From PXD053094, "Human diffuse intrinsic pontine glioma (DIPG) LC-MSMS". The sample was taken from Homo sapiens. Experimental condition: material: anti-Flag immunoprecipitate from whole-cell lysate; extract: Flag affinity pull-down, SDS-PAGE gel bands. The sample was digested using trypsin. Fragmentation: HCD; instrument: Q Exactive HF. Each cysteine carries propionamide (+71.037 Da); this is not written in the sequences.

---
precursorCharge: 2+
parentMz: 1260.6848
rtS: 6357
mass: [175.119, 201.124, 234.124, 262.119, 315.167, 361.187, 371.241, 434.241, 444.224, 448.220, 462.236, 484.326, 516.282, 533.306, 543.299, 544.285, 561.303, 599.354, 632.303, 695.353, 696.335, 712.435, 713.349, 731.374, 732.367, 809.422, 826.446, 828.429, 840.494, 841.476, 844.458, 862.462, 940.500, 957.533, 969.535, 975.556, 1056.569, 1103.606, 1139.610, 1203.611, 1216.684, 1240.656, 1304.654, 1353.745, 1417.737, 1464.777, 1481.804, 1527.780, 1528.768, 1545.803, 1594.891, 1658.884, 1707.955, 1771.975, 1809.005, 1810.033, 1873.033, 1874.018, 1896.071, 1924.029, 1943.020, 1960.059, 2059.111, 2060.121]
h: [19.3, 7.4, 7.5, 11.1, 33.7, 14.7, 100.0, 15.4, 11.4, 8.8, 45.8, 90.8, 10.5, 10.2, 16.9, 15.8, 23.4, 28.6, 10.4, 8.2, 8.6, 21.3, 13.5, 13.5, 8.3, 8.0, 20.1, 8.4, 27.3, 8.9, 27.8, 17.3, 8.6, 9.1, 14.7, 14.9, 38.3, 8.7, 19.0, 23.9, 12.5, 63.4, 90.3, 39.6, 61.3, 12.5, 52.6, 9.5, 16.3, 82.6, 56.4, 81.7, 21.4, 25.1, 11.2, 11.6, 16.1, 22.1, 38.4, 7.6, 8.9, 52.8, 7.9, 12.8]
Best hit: SLNFVSTLLQITM[+15.9949]SEQLDLPVR, confident, 99%
Elemental formula: C111H186N28O36S
Explained intensity: 87%
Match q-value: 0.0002
Protein match: Importin-7 (IPO7, O95373)
Position in protein: 32-53
Precursor neutral mass: 2519.355 Da
Stretches of unproven order: S1-L2, P20-V21
Matched peaks:
175.119: y1
201.124: b2
234.124: NF-CO internal
262.119: NF internal
315.167: b3
361.187: NFV internal
371.241: y3
434.241: a4
444.224: b4-H2O
448.220: NFVS internal
462.236: b4
484.326: y4
533.306: a5
543.299: b5-H2O
544.285: b5-NH3
561.303: b5
599.354: y5
712.435: y6
731.374: b7-H2O
732.367: b7-NH3
840.494: y7
844.458: b8-H2O
862.462: b8
957.533: b9-H2O
969.535: y8
975.556: b9
1056.569: y9
1103.606: b10
1139.610: y10-CH4SO
1203.611: y10
1216.684: b11
1240.656: y11-CH4SO
1304.654: y11
1353.745: y12-CH4SO
1417.737: y12
1464.777: b13
1481.804: y13-CH4SO
1527.780: y13-H2O
1528.768: y13-NH3
1545.803: y13
1594.891: y14-CH4SO
1658.884: y14
1771.975: y15
1809.005: y16-CH4SO
1873.033: y16
1943.020: y17-NH3
1960.059: y17
2059.111: y18
2060.121: y18+i